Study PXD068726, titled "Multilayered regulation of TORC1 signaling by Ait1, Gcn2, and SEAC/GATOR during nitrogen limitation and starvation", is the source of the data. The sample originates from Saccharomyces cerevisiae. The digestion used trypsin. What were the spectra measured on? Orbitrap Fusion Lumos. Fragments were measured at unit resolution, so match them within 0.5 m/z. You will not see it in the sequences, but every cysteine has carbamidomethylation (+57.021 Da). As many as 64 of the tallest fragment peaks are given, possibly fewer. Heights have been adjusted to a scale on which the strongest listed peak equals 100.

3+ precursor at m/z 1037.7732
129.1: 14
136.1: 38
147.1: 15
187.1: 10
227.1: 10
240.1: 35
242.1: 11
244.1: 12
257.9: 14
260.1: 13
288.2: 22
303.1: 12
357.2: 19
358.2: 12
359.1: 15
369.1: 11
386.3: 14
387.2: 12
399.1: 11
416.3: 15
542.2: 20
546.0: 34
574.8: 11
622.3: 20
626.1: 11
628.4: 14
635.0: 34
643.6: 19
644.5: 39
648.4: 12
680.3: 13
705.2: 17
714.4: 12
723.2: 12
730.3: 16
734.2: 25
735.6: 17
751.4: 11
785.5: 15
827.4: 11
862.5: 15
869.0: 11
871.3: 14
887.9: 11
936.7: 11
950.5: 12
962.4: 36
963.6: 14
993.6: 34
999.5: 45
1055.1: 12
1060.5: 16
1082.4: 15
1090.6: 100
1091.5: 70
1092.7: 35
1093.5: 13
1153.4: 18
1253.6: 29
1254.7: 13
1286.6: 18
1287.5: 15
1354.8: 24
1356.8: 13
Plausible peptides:
1) [Acetyl]-SDEEHT[Phospho]FETADAGSSATYPMQCSALRK (prob. 0.50)
2) [Acetyl]-S[Phospho]DEEHTFETADAGSSATYPMQCSALRK (prob. 0.20)
3) [Acetyl]-SDEEHTFET[Phospho]ADAGSSATYPMQCSALRK (prob. 0.15)
4) [Acetyl]-SDEEHTFETADAGS[Phospho]SATYPMQCSALRK (prob. 0.10)
Protein: Eukaryotic translation initiation factor 5A-1 (HYP2, P23301); Organism: Saccharomyces cerevisiae
Peak identities (first sequence):
129.1: 14 "y1-18"
136.1: 38 "imm(Y)"
147.1: 15 "y1"
187.1: 10 "unknown"
227.1: 10 "b2-18"
240.1: 35 "unknown"
242.1: 11 "unknown"
244.1: 12 "unknown"
257.9: 14 "unknown"
260.1: 13 "unknown"
288.2: 22 "unknown"
303.1: 12 "y2"
357.2: 19 "unknown"
358.2: 12 "unknown"
359.1: 15 "unknown"
369.1: 11 "unknown"
386.3: 14 "unknown"
387.2: 12 "unknown"
399.1: 11 "unknown"
416.3: 15 "y3"
542.2: 20 "unknown"
546.0: 34 "y9^2+"
574.8: 11 "unknown"
622.3: 20 "b5-18"
626.1: 11 "unknown"
628.4: 14 "unknown"
635.0: 34 "b10^2+"
643.6: 19 "unknown"
644.5: 39 "unknown"
648.4: 12 "unknown"
680.3: 13 "unknown"
705.2: 17 "unknown"
714.4: 12 "unknown"
723.2: 12 "b6-98"
730.3: 16 "unknown"
734.2: 25 "y6"
735.6: 17 "unknown"
751.4: 11 "b14-98^2+"
785.5: 15 "unknown"
827.4: 11 "unknown"
862.5: 15 "y7"
869.0: 11 "unknown"
871.3: 14 "unknown"
887.9: 11 "unknown"
936.7: 11 "unknown"
950.5: 12 "unknown"
962.4: 36 "b18-98^2+ or y26-98^3+"
963.6: 14 "unknown"
993.6: 34 "y8"
999.5: 45 "b8-98"
1055.1: 12 "unknown"
1060.5: 16 "unknown"
1082.4: 15 "unknown"
1090.6: 100 "y9"
1091.5: 70 "y9 M+1"
1092.7: 35 "unknown"
1093.5: 13 "unknown"
1153.4: 18 "unknown"
1253.6: 29 "y10"
1254.7: 13 "y10 M+1"
1286.6: 18 "b11-98"
1287.5: 15 "b11-98 M+1"
1354.8: 24 "y11"
1356.8: 13 "unknown"